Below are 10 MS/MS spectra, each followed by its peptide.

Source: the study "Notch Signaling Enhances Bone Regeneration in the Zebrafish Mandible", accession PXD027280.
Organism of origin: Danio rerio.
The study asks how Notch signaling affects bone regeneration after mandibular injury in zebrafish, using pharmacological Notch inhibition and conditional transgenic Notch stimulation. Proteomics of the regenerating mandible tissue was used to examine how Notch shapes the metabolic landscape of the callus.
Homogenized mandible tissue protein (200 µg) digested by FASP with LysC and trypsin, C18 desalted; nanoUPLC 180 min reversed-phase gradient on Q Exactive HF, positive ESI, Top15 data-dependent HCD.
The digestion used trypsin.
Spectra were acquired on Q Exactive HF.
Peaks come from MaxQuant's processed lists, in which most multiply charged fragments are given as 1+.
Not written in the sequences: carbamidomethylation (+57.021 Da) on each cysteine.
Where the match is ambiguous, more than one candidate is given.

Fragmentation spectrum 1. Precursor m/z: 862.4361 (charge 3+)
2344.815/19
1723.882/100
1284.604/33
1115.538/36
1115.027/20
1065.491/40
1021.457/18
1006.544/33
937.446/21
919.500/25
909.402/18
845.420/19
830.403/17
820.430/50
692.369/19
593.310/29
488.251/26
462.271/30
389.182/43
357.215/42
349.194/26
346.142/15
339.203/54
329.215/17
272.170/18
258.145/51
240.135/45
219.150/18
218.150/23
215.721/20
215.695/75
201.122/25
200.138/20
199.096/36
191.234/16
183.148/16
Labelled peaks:
200.138	y2-H2O
201.122	y2-NH3
218.150	y2
240.135	b3-H2O
258.145	b3
329.215	a4
339.203	b4-H2O
349.194	y3
357.215	b4
462.271	y4
593.310	y5
692.369	y6
820.430	y7
919.500	y8
1006.544	y9
1065.491	y18^2
1115.027	y19^2
1115.538	y19^2 13C
1284.604	y11
Likeliest peptide: GVTVVIGNHFYNYDSVQVMLMAK
Chance of being right: 90%
Mods: none
Monoisotopic mass: 2584.2818 Da
Order not fixed by the main ion series: G1-T3, I6-N12, Y13-D14, A22-K23

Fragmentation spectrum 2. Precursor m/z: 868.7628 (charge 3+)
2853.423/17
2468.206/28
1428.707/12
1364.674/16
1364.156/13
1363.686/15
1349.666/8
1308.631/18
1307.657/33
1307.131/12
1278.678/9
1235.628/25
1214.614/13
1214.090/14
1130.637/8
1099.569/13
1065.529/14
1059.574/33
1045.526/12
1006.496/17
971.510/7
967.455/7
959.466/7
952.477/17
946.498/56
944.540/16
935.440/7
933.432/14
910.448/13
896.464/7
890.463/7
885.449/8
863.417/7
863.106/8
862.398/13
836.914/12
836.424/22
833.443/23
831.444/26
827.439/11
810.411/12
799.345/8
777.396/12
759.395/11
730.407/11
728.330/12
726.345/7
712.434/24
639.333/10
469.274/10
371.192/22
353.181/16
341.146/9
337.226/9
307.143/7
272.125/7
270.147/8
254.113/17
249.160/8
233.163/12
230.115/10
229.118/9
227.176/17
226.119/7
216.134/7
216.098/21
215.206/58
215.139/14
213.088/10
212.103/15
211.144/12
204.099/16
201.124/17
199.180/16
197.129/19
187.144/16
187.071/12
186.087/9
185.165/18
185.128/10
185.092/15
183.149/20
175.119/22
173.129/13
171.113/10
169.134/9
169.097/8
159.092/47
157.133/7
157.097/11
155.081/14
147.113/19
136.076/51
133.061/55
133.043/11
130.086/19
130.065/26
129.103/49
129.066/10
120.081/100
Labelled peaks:
129.103	y1-H2O
130.086	y1-NH3
133.043	immonium C(cam)
147.113	y1
187.144	a2
197.129	b2-H2O
215.139	b2
730.407	y7
759.395	y14^2
827.439	y16-H2O^2
831.444	y8
836.424	y16^2
933.432	b8
944.540	y9
1059.574	y10
1307.657	y12
Likeliest peptide: LTLMCDQAPGPITM(ox)DLTGDLNALK
Chance of being right: 90%
Mods: oxidation on M14
Monoisotopic mass: 2603.2645 Da
Order not fixed by the main ion series: L1-T2, L3-A8, P9-G10, P11-I12, T13-M14, G18-L23

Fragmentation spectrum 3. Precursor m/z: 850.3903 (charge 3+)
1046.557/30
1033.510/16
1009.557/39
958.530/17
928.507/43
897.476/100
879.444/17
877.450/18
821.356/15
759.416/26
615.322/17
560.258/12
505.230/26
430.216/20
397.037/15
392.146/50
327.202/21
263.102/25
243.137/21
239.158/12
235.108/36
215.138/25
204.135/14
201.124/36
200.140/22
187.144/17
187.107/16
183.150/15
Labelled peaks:
187.107	y2-NH3
204.135	y2
235.108	a2
263.102	b2
392.146	b3
505.230	b4
759.416	y7
821.356	b7
Likeliest peptide: DFELMGQPDCYFSSLALELEGK
Chance of being right: 90%
Mods: only the fixed ones
Monoisotopic mass: 2548.1502 Da
Order not fixed by the main ion series: D1-F2, M5-Q7, P8-L15, A16-E20, G21-K22

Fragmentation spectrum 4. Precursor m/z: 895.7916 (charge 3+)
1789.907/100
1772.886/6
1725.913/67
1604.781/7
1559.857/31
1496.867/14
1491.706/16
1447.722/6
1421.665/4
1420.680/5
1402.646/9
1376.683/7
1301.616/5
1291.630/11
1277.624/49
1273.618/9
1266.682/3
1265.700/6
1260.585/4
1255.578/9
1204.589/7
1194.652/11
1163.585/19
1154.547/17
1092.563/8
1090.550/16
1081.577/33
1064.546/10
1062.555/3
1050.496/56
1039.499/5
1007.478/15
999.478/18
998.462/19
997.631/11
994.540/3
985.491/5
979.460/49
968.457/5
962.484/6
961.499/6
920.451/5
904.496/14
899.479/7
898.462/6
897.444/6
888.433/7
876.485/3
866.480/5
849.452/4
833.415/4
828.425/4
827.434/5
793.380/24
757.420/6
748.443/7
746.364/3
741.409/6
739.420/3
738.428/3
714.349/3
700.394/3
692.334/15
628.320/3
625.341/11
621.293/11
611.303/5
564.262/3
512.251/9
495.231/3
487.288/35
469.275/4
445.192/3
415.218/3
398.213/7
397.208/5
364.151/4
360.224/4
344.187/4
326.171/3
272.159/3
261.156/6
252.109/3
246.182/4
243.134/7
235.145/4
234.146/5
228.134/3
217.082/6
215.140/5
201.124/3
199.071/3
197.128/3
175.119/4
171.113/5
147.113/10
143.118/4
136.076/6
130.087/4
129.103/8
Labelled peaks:
129.103	y1-H2O
130.087	y1-NH3
147.113	y1
261.156	y2
272.159	int. AIS
398.213	y3
469.275	int. QILN
495.231	y4-NH3
512.251	y4
625.341	y5
700.394	b6
738.428	y6
739.420	b7-H2O
746.364	b14^2
757.420	b7
849.452	y7-NH3
866.480	y7
904.496	b8
961.499	b9
994.540	y8
1062.555	a10
1064.546	y9-NH3
1081.577	y9
1090.550	b10
1194.652	y10
1204.589	b11
1265.700	y11
1273.618	b12-H2O
1291.630	b12
1402.646	b13-H2O
1420.680	b13
1491.706	b14
1604.781	b15
Likeliest peptide: RLIETSGFGENSEAISQQILNHNK
Chance of being right: 99%
Mods: none
Monoisotopic mass: 2684.3518 Da
Order not fixed by the main ion series: R1-S6

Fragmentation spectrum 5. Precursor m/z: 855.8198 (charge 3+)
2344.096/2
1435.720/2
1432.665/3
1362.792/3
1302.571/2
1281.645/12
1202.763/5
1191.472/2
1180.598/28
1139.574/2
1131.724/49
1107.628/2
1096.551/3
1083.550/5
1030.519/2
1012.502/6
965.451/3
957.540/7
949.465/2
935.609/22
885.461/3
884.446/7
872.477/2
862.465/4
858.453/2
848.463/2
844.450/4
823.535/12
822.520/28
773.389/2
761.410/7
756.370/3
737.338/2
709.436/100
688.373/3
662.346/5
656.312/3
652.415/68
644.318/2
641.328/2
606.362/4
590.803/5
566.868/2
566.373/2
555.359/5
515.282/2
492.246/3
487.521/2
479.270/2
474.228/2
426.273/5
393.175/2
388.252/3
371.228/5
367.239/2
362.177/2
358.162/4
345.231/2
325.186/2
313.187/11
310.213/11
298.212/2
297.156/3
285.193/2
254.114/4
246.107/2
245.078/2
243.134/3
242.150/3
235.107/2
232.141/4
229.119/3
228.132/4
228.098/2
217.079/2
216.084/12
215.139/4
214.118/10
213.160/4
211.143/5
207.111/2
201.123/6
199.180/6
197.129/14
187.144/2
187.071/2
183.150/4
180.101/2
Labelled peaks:
183.150	int. PL-CO
187.144	int. TI-CO
197.129	int. PV
201.123	int. VT
207.111	a2
211.143	int. PL
213.160	int. LV
215.139	int. TI
228.098	int. SSA-H2O
228.132	int. AVG
229.119	int. VE
232.141	y2
235.107	b2
246.107	int. SSA
310.213	int. PVL
371.228	int. GLVT
393.175	b4
492.246	b5
555.359	y5
566.373	y11^2
652.415	y6
662.346	b7
709.436	y7
822.520	y8
844.450	b9-H2O
862.465	b9
935.609	y9
957.540	b10-H2O
1131.724	y11
1202.763	y12
1362.792	y13
Likeliest peptide: FSSAVGLVTIVECAPVLLGPPLLGR
Chance of being right: 99%
Mods: only the fixed ones
Monoisotopic mass: 2564.4400 Da
Order not fixed by the main ion series: F1-S2, S3-A4, G6-L7, V8-T9, I10-E12, P15-V16, P21-L23, G24-R25

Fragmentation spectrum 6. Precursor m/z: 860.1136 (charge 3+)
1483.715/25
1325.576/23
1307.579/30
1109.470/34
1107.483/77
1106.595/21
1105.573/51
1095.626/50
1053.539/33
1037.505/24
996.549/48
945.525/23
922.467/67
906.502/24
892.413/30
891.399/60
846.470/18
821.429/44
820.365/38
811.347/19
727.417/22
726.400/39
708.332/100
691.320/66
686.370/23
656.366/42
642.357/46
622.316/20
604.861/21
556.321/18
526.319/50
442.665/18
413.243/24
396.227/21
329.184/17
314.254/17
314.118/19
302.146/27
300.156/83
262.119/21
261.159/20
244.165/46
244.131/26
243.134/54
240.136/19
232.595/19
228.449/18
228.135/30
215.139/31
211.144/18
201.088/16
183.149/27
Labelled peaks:
244.131	y2-NH3
261.159	y2
302.146	y5-H2O^2
396.227	int. GPLQ
413.243	int. AVLE
642.357	b6
691.320	y6-NH3
708.332	y6
821.429	y7
922.467	y8
996.549	b10
1095.626	b11
1483.715	y13
Likeliest peptide: FVGPLQPVSAVLESTMTLSCSLNK
Chance of being right: 90%
Mods: only the fixed ones
Monoisotopic mass: 2577.3182 Da
Order not fixed by the main ion series: F1-Q6, P7-A10, L12-M16, S19-L22, N23-K24

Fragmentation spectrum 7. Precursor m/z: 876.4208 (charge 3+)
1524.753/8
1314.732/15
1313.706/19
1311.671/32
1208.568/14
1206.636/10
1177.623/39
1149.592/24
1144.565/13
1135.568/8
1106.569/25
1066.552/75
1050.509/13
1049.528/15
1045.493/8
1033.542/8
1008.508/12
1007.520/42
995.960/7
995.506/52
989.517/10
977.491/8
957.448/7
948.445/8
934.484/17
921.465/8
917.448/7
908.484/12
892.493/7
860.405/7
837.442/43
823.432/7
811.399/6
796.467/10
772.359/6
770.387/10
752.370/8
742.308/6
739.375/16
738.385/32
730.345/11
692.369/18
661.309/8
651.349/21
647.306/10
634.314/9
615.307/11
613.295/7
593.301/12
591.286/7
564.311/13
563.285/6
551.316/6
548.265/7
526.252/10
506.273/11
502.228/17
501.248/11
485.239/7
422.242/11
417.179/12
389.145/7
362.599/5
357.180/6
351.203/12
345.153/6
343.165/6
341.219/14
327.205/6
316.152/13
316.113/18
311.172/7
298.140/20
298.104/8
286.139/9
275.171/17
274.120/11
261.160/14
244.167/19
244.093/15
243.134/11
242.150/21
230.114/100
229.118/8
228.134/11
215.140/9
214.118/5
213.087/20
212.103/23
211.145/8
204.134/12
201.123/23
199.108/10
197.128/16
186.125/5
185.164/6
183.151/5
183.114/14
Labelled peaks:
212.103	int. ASA-H2O
214.118	int. AAA
230.114	int. ASA
242.150	b3
286.139	int. DVA
298.104	int. AED-H2O
316.113	int. AED
341.219	b4
351.203	y3
422.242	y4
501.248	b5
564.311	y6
634.314	y7-NH3
651.349	y7
738.385	y8
770.387	b8-H2O
837.442	y9
908.484	y10
948.445	b9
977.491	y11-H2O
995.506	y11
1049.528	y12-NH3
1066.552	y12
Likeliest peptide: AAVVCSTVCAQAEDVASAVSSAAAGFK
Chance of being right: 98%
Mods: only the fixed ones
Monoisotopic mass: 2626.2367 Da
Order not fixed by the main ion series: A1-V3, S6-C9, A10-V15, G25-K27

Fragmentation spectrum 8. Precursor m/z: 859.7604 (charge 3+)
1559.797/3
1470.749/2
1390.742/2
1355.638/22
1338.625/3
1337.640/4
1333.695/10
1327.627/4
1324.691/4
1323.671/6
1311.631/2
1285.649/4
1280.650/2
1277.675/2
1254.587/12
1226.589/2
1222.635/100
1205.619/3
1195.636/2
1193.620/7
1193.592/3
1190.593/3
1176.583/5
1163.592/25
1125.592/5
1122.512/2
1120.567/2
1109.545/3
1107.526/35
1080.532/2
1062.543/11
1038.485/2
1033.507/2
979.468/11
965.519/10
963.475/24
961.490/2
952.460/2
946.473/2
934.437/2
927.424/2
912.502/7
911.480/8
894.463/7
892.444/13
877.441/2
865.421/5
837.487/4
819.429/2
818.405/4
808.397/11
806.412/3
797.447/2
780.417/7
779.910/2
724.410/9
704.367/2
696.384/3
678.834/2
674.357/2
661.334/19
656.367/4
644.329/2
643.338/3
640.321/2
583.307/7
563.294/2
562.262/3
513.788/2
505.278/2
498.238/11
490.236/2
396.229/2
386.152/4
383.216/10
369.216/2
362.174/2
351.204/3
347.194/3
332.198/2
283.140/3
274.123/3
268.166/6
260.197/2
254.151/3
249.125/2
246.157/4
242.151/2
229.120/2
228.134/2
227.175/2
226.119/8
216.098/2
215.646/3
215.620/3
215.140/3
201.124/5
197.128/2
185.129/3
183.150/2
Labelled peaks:
201.124	int. EV-CO
227.175	int. LL
229.120	int. EV
242.151	int. QL
246.157	y2
249.125	int. FT
383.216	y3
386.152	int. PCQ
490.236	b8^2
498.238	y4
562.262	b4
563.294	y9^2
661.334	b5
724.410	y6
808.397	b6
837.487	y7
865.421	b7
927.424	b15^2
979.468	b8
1107.526	b9
1125.592	y9
1205.619	y10-NH3
1222.635	y10
1226.589	a10
1254.587	b10
1323.671	y11
1337.640	b11-H2O
1338.625	b11-NH3
1355.638	b11
1470.749	y12
Likeliest peptide: RFEEVFGNQFTPCQLLLDHAR
Chance of being right: 99%
Mods: only the fixed ones
Monoisotopic mass: 2576.2594 Da
Order not fixed by the main ion series: R1-E4, C13-Q14, A20-R21

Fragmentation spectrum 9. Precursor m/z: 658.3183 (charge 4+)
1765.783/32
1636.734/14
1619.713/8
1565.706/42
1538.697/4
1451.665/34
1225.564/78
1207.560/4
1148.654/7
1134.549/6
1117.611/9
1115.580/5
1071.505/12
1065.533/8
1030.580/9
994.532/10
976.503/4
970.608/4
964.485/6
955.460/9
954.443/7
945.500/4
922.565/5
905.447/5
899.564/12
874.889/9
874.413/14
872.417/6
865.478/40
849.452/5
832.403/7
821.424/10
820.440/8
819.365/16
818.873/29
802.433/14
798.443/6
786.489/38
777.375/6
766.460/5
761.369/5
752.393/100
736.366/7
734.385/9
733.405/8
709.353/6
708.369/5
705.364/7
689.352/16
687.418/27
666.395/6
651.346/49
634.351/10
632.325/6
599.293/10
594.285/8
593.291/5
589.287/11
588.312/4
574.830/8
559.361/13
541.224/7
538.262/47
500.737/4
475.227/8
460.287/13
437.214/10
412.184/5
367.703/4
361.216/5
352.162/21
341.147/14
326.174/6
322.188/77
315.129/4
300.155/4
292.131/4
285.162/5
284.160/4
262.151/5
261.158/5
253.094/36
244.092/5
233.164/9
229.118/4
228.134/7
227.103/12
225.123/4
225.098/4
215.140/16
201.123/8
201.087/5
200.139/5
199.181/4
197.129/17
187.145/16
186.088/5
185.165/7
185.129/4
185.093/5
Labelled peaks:
186.088	int. NA
187.145	int. IT-CO
197.129	int. IT-H2O
201.087	int. AE
201.123	int. ID-CO
215.140	int. IT
225.098	a2
227.103	int. PE
229.118	int. ID
244.092	int. EN
253.094	b2
315.129	int. ENA
322.188	y2
326.174	y5^2
341.147	int. PEN
352.162	b3
412.184	int. PENA
437.214	y3
538.262	y4
541.224	int. PENAE
651.346	y5
734.385	y6-H2O
752.393	y6
818.873	b14^2
849.452	b7
865.478	y7
874.889	b15-NH3^2
964.485	b8
976.503	y8-H2O
1065.533	b9
1207.560	b10-H2O
1225.564	b10
1451.665	b12
1565.706	b13
1619.713	b14-NH3
1636.734	b14
1765.783	b15
Likeliest peptide: DHVIDRIDTCPENAEITLTDFR
Chance of being right: 99%
Mods: only the fixed ones
Monoisotopic mass: 2629.2442 Da
Order not fixed by the main ion series: D1-H2, I4-I7, P11-E12, F21-R22

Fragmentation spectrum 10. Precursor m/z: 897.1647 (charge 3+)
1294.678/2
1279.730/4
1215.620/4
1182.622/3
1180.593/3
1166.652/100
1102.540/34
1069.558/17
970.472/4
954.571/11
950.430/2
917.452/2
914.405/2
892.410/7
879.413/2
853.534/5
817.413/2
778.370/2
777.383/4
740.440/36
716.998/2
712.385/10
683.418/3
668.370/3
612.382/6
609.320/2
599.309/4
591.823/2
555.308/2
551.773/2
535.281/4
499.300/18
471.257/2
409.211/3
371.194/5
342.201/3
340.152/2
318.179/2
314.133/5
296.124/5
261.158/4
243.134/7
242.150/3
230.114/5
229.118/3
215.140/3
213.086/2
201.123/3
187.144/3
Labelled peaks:
201.123	int. LD-CO
213.086	int. PD
215.140	a2
229.118	int. LD
242.150	int. QL
243.134	b2
296.124	int. PDT-H2O
314.133	int. PDT
342.201	int. LDL
371.194	b3
499.300	y4
599.309	b5
612.382	y5
683.418	y6
712.385	b6
740.440	y7
853.534	y8
954.571	y9
970.472	b9
1069.558	b10
1166.652	y11
1182.622	b11
1279.730	y12
Likeliest peptide: LEQLDLGSNVLEVLPDTLGALPNLR
Chance of being right: 99%
Mods: none
Monoisotopic mass: 2688.4698 Da
Order not fixed by the main ion series: L1-E2, L4-D5, G7-N9, E12-V13, P15-D16, P22-R25